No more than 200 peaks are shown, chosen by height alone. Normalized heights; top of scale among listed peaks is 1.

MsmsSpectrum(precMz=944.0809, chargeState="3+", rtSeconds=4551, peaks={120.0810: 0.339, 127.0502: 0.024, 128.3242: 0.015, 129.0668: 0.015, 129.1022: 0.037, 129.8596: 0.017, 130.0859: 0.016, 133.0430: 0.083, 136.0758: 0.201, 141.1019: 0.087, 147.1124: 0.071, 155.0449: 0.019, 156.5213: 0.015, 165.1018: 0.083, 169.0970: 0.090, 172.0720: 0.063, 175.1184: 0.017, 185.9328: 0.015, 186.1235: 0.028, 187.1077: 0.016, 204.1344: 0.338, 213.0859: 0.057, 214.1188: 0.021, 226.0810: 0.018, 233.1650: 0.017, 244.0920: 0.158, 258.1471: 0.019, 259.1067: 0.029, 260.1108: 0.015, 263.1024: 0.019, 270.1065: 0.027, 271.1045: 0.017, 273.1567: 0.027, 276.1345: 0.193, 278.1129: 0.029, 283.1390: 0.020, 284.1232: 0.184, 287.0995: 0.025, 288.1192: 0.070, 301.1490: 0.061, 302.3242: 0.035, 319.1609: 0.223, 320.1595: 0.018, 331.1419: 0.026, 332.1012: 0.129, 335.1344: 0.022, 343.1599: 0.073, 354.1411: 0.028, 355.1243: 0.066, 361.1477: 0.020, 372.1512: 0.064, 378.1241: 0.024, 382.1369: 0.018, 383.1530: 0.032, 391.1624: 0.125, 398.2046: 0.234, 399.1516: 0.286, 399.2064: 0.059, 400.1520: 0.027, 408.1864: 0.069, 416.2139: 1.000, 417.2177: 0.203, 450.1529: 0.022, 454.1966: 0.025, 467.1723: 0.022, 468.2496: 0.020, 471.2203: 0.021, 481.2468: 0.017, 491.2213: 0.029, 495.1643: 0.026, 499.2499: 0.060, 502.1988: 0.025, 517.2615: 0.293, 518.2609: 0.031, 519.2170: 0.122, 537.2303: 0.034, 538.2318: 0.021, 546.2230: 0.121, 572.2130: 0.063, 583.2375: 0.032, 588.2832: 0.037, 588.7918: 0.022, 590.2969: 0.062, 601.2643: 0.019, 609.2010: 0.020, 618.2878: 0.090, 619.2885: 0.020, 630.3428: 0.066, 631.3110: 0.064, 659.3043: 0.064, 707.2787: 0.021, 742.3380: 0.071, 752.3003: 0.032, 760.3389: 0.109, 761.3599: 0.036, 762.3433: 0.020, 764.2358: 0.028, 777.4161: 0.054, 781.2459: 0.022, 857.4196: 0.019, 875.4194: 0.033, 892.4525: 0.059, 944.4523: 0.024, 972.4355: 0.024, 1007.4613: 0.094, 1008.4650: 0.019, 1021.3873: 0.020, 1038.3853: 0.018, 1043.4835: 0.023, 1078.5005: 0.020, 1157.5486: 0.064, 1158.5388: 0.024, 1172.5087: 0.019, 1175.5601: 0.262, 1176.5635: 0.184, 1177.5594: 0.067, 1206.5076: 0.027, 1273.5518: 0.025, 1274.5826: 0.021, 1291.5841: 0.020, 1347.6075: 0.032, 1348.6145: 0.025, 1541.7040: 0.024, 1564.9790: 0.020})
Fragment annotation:
- y1, 147.1124
- y2, 204.1344
- y3, 319.1609
- y4, 416.2139
- y5, 517.2615
- y6, 630.3428
- y7, 777.4161
- y8, 892.4525
- y9, 1007.4613
- y10, 1078.5005
- y11, 1175.5601
- y11^2+, 588.2832
- y13, 1347.6075
- b2, 276.1345
- b3, 391.1624
- b4, 519.2170
- b5, 618.2878
- b7, 762.3433
- b8, 875.4194
- b11, 1206.5076
- y1-H2O, 129.1022
- y1-NH3, 130.0859
- y2-H2O, 186.1235
- y2-NH3, 187.1077
- y3-H2O, 301.1490
- y4-H2O, 398.2046
- y5-H2O, 499.2499
- y11-H2O, 1157.5486
- y12-NH3, 1273.5518
- b2-NH3, 259.1067
- b4-NH3, 502.1988
- b5-NH3, 601.2643
- b8-H2O, 857.4196
- a4, 491.2213
- a5, 590.2969
- internal PA-CO, 141.1019
- internal PA, 169.0970
- internal GN, 172.0720
- internal DP, 213.0859
- internal QD, 244.0920
- internal SGL, 258.1471
- internal DF, 263.1024
- internal GDP, 270.1065
- internal NY, 278.1129
- internal DPA, 284.1232
- internal NGD, 287.0995
- internal GLC[Carbamidomethyl], 331.1419
- internal C[Carbamidomethyl]GN, 332.1012
- internal GNY, 335.1344
- internal DQV, 343.1599
- internal QDQ, 372.1512
- internal DPAD, 399.1516
- internal QDQV, 471.2203
- internal C[Carbamidomethyl]GNY, 495.1643
- internal PADDF, 546.2230
- internal PADDFL, 659.3043
- immonium F, 120.0810
- immonium C(cam), 133.0430
- immonium Y, 136.0758
- y4-H2O isotope, 399.2064
- internal DPAD isotope, 400.1520
- y4 isotope, 417.2177
- y5 isotope, 518.2609
- b5 isotope, 619.2885
- y9 isotope, 1008.4650
- y11 isotope, 1176.5635
- y11 2nd isotope, 1177.5594
- y13 isotope, 1348.6145
Ranked matches:
1. FQDQVSGLC[Carbamidomethyl]GNYNGDPADDFLTPDGK | high, 99%
Modified residues: carbamidomethylation on C9 | Elemental formula: C121H176N32O45S | Calculated monoisotopic mass: 2829.2188 Da | Error: +0.7 ppm | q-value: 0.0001 | Organism: Mus musculus | Neutral mass: 2829.221 Da | Residues the ladder does not order: F1-Q2, S6-G7, C9-N11, Y12-N13, G14-D15

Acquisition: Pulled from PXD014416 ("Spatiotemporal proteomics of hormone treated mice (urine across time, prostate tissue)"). Source species: Mus musculus. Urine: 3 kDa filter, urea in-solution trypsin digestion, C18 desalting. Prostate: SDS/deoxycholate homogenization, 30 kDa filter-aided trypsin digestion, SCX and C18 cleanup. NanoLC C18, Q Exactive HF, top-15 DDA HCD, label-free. Conditions of this sample: material: prostate; treatment: untreated; time: 8 weeks. Digestion: trypsin. Note that fragmentation was by HCD.